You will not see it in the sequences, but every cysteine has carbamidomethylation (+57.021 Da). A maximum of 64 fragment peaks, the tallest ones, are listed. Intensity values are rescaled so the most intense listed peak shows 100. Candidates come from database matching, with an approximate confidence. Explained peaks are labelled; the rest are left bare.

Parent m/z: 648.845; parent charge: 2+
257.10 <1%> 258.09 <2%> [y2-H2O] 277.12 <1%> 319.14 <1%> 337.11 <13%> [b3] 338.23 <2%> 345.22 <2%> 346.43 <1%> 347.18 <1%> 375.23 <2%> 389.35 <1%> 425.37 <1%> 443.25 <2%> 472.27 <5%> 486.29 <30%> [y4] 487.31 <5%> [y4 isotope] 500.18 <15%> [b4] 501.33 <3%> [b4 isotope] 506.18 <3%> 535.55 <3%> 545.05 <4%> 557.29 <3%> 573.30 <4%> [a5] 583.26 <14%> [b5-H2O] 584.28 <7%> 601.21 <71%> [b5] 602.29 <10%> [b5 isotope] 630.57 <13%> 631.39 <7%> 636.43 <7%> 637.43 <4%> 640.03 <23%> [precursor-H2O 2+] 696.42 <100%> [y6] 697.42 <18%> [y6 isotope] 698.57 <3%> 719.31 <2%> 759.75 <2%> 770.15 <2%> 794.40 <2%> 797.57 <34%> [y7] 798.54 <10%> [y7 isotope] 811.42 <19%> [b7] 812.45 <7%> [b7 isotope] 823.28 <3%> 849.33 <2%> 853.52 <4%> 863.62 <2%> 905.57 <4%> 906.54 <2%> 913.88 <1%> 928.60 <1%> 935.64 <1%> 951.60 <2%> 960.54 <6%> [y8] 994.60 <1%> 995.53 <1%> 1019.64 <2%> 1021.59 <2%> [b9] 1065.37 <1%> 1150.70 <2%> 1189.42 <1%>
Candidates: {"[Gln->pyro-Glu]-QPQYTPLPIEK": "near certain, 99%"}
Mods: cyclisation to pyroglutamate on the N-terminus; Molecular formula: C61H93N13O18; Bond coverage: 5 of 10; Stretches of unproven order: Q1-Q3, P6-L7, P8-I9, E10-K11

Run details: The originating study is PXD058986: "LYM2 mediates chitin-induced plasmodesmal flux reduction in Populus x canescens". The origin of the sample is Populus tremula x Populus alba. Experimental condition: strain: INRA 717-1B4; material: leaf; extract: chitin bead affinity pull-down, SDS-PAGE gel slice in-gel tryptic digest. The peptides come from proteins digested with trypsin. The measurements were made on LTQ Orbitrap Velos. Fragment masses are of low resolution, good to about 0.5 m/z.